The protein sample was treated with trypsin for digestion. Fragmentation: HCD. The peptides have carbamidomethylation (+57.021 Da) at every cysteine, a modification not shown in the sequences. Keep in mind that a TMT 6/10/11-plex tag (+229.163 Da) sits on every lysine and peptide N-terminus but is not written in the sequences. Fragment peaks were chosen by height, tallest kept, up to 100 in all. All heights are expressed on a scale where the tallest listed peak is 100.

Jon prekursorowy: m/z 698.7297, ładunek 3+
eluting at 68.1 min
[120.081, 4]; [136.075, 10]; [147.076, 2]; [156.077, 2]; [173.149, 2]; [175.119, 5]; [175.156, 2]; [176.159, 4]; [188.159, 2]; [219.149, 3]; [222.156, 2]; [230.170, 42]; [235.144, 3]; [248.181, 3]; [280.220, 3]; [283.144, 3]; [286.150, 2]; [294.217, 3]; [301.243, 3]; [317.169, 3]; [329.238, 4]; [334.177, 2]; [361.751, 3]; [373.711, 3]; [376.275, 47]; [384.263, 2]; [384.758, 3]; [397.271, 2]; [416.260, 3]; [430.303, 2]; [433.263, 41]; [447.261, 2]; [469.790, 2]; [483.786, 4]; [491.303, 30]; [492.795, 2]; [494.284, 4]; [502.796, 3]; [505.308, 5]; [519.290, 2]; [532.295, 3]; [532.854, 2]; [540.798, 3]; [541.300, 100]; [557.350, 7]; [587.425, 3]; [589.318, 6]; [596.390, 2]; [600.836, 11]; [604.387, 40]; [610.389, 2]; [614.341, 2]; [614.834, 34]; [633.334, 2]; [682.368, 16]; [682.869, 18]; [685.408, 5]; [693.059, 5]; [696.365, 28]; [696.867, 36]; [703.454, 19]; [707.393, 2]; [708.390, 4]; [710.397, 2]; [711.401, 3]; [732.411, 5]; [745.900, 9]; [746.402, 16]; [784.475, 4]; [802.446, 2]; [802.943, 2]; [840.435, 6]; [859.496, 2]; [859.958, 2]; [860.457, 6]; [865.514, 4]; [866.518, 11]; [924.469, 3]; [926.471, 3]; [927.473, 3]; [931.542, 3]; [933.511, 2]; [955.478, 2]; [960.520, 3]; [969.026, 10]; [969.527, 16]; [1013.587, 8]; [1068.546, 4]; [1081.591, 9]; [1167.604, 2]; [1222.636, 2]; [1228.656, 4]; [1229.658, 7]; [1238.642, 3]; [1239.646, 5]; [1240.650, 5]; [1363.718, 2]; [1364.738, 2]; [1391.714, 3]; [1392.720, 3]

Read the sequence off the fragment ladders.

Converting the precursor at m/z 698.7297 (3+) to neutral mass gives 2093.167 Da.

y-ion ladder, read starting at the C-terminus, from H2O plus a proton (19.018):
y1 376.275: +357.257 = K(+229.16)
y2 491.303: +115.028 = D
y3 604.387: +113.084 = L/I
y4 703.454: +99.067 = V
y5 866.518: +163.064 = Y
y6 1013.587: +147.069 = F
y8 1229.658: +216.071 = possibly D + T, or E + S (order not shown)
From the last y ion to the whole peptide (MH+): 864.52 = a gap, not read here

Here is the b series, read from the N-terminus and starting from a proton (1.007):
b1 587.425: +586.418 = K(+229.16) with the terminal +229.16
b3 865.514: +278.089 = possibly D + Y, or F + M, or M + M(+15.99) (order not shown)
b5 1081.591: +216.077 = possibly D + T, or E + S (order not shown)
b6 1228.656: +147.065 = F
b7 1391.714: +163.058 = Y

From these steps alone: K(278.089 Da)(216.077 Da)FYVLDK. I and L are not distinguished.

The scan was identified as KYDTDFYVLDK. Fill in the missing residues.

278.089 Da is YD, whose residues add up to 278.090.
216.077 Da is TD, whose residues add up to 216.075.
Peptide mass: 2093.165 Da (calculated).

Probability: 0.99
Matched peaks: imm(F) = 120.081 | imm(Y) = 136.075 | cleaved tag = 230.170 | b1(2+) = 294.217 | y1 = 376.275 | b3(2+) = 433.263 | b4(2+) = 483.786 | y2 = 491.303 | b5-18(2+) = 532.295 | b5(2+) = 541.300 | b1 = 587.425 | y3 = 604.387 | b6(2+) = 614.834 | precursor-17(3+) = 693.059 | b7(2+) = 696.365 | b7(2+) iso1 = 696.867 | y4 = 703.454 | b8(2+) = 745.900 | b9(2+) = 802.446 | b9(2+) iso1 = 802.943 | b10(2+) = 859.958 | b3 = 865.514 | y5 = 866.518 | y6 = 1013.587 | b5 = 1081.591 | b6 = 1228.656 | y8 = 1229.658 | b7 = 1391.714 | b7 iso1 = 1392.720